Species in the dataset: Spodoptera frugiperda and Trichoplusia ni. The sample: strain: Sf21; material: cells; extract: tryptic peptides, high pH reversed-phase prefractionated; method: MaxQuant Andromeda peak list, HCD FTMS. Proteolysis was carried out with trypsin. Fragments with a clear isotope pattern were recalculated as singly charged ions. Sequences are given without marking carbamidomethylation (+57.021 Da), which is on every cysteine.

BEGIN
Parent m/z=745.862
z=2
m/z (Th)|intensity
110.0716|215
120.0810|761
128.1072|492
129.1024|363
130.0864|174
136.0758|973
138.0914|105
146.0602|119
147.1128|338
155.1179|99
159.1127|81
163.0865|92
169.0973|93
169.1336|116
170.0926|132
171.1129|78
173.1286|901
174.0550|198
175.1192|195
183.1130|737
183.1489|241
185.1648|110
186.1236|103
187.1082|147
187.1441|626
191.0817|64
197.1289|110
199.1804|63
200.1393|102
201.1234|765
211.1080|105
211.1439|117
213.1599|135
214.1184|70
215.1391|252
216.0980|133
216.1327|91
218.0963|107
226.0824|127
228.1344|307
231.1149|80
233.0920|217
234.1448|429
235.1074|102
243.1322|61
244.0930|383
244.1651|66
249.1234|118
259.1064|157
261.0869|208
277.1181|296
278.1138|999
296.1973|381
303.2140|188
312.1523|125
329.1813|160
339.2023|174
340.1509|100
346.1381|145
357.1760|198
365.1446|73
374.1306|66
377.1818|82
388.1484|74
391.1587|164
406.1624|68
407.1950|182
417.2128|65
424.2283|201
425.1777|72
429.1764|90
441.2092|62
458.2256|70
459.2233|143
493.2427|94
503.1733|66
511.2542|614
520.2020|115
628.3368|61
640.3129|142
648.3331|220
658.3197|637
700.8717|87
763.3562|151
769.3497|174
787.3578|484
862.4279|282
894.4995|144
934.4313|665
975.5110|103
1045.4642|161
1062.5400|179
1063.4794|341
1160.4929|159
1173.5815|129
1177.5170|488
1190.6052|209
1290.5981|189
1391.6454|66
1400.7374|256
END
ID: VTLNEFEFSW[Trp->Kynurenin]SK
Reliability: 90%
Could also be: none
PTMs: oxidation to kynurenine on W10
Molecular formula: C69H99N15O22
Theoretical neutral mass: 1489.7089 Da
Cleavages seen: 10 of 11
Measured neutral mass: 1489.709 Da
Stretches of unproven order: S9-W10
Fragment ions: 147.1128 is y1 | 234.1448 is y2 | 511.2542 is y4 | 658.3197 is y5 | 787.3578 is y6 | 934.4313 is y7 | 1063.4794 is y8 | 1177.5170 is y9 | 1290.5981 is y10 | 1391.6454 is y11 | 201.1234 is b2 | 129.1024 is y1-H2O | 130.0864 is y1-NH3 | 216.1327 is y2-H2O | 407.1950 is y3-NH3 | 493.2427 is y4-H2O | 640.3129 is y5-H2O | 769.3497 is y6-H2O | 1045.4642 is y8-H2O | 1160.4929 is y9-NH3 | 183.1130 is b2-H2O | 296.1973 is b3-H2O | 173.1286 is a2 | 187.1441 is internal TL-CO | 197.1289 is internal TL-H2O | 200.1393 is internal LN-CO | 215.1391 is internal TL | 216.0980 is internal NE-CO | 226.0824 is internal NE-H2O | 228.1344 is internal LN | 235.1074 is internal FS | 244.0930 is internal NE | 249.1234 is internal EF-CO | 259.1064 is internal EF-H2O | 277.1181 is internal EF | 278.1138 is internal SW[Trp->Kynurenin] | 329.1813 is internal TLN | 357.1760 is internal LNE | 365.1446 is internal SW[Trp->Kynurenin]S | 388.1484 is internal EFE-H2O | 391.1587 is internal NEF | 406.1624 is internal EFE | 458.2256 is internal TLNE | 520.2020 is internal NEFE | 120.0810 is immonium F